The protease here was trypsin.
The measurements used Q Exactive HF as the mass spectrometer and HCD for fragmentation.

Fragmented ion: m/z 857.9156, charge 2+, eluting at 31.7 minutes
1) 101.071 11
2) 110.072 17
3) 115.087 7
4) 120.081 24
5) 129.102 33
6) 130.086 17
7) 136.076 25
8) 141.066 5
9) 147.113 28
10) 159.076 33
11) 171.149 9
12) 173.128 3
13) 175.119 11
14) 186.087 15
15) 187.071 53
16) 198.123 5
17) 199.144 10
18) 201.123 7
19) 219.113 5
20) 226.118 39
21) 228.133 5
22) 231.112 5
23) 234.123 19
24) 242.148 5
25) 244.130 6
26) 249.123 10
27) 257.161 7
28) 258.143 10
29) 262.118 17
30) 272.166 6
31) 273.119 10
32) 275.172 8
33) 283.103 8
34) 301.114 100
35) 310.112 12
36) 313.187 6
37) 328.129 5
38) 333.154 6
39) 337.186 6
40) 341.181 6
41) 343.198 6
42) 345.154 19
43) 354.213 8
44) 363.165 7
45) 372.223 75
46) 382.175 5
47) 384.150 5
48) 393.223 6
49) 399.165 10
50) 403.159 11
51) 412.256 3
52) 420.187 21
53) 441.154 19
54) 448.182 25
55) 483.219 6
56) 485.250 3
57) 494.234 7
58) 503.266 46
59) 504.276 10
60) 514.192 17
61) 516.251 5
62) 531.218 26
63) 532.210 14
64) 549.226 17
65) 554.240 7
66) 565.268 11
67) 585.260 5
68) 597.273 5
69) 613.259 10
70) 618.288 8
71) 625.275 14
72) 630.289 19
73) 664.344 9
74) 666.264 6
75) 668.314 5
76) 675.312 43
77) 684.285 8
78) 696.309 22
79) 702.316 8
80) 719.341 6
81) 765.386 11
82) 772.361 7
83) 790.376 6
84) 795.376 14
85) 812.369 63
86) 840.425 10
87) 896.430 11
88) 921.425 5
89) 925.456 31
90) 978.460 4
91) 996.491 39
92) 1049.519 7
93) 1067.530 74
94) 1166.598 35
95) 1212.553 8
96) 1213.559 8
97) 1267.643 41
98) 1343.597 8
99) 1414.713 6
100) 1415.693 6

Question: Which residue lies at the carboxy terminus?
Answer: Lysine (K)

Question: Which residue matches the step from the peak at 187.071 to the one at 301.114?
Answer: They sit 114.043 apart, and that matches asparagine (N) (residue mass 114.043).

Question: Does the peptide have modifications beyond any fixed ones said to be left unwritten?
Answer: No, none.

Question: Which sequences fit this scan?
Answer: DANFTVAAIHGDMPQK [99%]

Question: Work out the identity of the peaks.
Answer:
imm Q: 101.071
imm H: 110.072
imm F: 120.081
y1-H2O: 129.102
y1-NH3: 130.086
y1: 147.113
a2: 159.076
int TV-CO: 173.128
int AN: 186.087
b2: 187.071
int PQ-CO: 198.123
int TV: 201.123
int PQ: 226.118
int FT-H2O: 231.112
int NF-CO: 234.123
int VAA: 242.148
int FT: 249.123
y2-H2O: 257.161
y2-NH3: 258.143
int NF: 262.118
a3: 273.119
y2: 275.172
b3-H2O: 283.103
b3: 301.114
int HGD: 310.112
int ANF: 333.154
int TVAA: 343.198
int NFT-H2O: 345.154
y3-H2O: 354.213
int NFT: 363.165
y3: 372.223
int AAIH: 393.223
a4: 420.187
int HGDM: 441.154
b4: 448.182
y4-H2O: 485.250
y4: 503.266
b5-H2O: 531.218
b5: 549.226
y5: 618.288
b6-H2O: 630.289
y6: 675.312
b7: 719.341
b8-H2O: 772.361
b8: 790.376
y7: 812.369
y8: 925.456
y9: 996.491
y10-H2O: 1049.519
y10: 1067.530
y11: 1166.598
b12: 1212.553
b12 isotope: 1213.559
y12: 1267.643
b13: 1343.597
y13: 1414.713

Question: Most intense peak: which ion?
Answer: The m/z 301.114 peak is b3, meaning the first 3 residues (DAN), charge 1+.

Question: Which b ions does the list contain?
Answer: b2, b3, b4, b5, b7, b8, b12 and b13.